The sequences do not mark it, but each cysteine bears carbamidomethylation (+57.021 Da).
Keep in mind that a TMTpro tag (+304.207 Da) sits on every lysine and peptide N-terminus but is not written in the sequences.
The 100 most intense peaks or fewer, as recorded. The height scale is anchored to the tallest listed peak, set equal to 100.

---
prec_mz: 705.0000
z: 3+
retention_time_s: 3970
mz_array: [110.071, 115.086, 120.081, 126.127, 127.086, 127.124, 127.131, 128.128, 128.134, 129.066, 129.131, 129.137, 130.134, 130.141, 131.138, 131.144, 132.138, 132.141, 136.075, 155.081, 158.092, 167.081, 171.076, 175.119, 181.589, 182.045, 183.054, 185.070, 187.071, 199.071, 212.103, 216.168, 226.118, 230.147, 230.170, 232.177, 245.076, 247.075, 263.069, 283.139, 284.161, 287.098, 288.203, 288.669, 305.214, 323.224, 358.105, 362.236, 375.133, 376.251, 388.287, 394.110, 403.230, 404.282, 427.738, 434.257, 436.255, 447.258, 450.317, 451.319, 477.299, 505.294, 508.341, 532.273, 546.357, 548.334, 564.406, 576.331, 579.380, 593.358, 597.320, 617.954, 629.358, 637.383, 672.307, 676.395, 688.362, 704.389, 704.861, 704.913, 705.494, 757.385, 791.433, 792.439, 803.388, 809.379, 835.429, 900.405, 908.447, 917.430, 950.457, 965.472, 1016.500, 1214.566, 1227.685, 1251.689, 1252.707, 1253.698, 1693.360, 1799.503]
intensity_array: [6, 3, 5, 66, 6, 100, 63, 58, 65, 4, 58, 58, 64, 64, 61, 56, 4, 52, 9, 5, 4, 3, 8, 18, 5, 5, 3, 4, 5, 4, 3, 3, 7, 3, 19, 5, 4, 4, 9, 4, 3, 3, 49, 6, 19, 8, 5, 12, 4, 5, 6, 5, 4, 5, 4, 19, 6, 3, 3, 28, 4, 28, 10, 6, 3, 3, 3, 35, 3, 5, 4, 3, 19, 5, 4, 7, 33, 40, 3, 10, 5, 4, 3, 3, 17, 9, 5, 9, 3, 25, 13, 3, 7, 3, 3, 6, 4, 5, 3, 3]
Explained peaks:
- y1 +R, 175.119
- y2 +L, 288.203
- y3 +D, 403.230
- y4 +E, 532.273
- y6 +GV, 688.362
- y7 +D, 803.388
- y8 +N, 917.430
- y9 +V, 1016.500
- b1 +E, 434.257
- b2 +A, 505.294
- b3 +A, 576.331
- b5 +QM, 835.429
- b6 +D, 950.457
- y1-NH3, 158.092
- y8-NH3, 900.405
- y11-CH4SO, 1214.566
- a2, 477.299
- a3, 548.334
- int ED, 245.076
- int MD, 247.075
- int DM[Oxidation], 263.069
- int NDG, 287.098
- int QMD, 375.133
- int MDM[Oxidation], 394.110
- whole tag, 305.214
- tag reporter, 126.127
- tag reporter, 127.124
- tag reporter, 127.131
- tag reporter, 128.128
- tag reporter, 128.134
- tag reporter, 129.131
- tag reporter, 129.137
- tag reporter, 130.134
- tag reporter, 130.141
- tag reporter, 131.138
- tag reporter, 131.144
- tag reporter, 132.138
- tag reporter, 132.141
Call: EAAQMDM[Oxidation]VNDGVEDLR
Probability: 99%
Modifications: oxidation on M7
Elemental formula: C79[13C]7H142N22[15N]2O33S2
Precursor error: -0.3 ppm
Cleavages seen: 13 of 15
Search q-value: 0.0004
Taxon: Mus musculus
Observed mass: 2111.978 Da

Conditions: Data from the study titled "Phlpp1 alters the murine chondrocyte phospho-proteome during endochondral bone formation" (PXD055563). Sample species: Mus musculus. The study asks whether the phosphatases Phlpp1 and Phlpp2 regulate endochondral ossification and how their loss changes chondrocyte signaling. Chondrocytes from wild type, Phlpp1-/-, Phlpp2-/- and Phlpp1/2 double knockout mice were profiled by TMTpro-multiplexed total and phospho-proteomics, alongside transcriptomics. The sample: material: chondrocytes; extract: total protein (unenriched); fraction: 04. Digestion protease: trypsin. Data were collected on Orbitrap Fusion Lumos.